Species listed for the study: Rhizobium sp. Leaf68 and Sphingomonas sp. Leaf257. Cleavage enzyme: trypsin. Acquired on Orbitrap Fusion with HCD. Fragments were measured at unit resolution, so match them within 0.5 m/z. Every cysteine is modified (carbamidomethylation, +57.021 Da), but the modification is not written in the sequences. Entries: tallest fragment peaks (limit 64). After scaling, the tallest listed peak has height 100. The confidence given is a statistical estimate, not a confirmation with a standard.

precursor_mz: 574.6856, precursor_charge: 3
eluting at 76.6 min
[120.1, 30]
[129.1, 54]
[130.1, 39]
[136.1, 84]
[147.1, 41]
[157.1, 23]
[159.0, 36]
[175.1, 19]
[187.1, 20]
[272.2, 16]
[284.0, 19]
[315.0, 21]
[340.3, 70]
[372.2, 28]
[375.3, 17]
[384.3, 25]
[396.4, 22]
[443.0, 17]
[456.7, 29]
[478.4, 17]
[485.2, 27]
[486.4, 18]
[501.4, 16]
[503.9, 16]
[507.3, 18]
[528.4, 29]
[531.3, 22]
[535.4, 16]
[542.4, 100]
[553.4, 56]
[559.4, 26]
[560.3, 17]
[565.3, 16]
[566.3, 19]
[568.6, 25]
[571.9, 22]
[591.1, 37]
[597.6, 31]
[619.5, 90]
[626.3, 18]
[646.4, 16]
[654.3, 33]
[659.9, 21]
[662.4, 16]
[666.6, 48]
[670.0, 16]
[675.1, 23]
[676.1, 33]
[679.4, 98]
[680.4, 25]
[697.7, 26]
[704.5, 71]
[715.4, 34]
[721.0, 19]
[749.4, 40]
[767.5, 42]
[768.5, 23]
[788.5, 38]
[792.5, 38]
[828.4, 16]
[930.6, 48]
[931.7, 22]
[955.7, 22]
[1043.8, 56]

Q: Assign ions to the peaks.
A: y1 = 147.1; y4 = 372.2; y5 = 485.2; y6 = 542.4; y7 = 679.4; y7++ = 340.3; y8 = 792.5; y9 = 955.7; y9++ = 478.4; b5 = 553.4; b6 = 666.6; b7 = 767.5; b7++ = 384.3; b8 = 930.6; b9 = 1043.8; b10++ = 591.1; b11++ = 619.5; b12++ = 676.1; b13++ = 704.5; b15++ = 788.5; y7-NH3 = 662.4; b5-H2O = 535.4; a1 or y1-H2O = 129.1; immonium Y = 136.1; y7 M+1 = 680.4; b7 M+1 = 768.5; b8 M+1 = 931.7

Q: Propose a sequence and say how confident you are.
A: RVLIALTYIHGIGPAK
Est. probability: 0.99

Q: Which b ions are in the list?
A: b5, b6, b7, b8, b9, b10, b11, b12, b13 and b15.

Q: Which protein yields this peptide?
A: Small ribosomal subunit protein uS13 (rpsM, A0A7Y7QVQ8, Sphingomonas sanguinis), residues 14 to 29.

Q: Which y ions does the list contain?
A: y1, y4, y5, y6, y7, y8 and y9.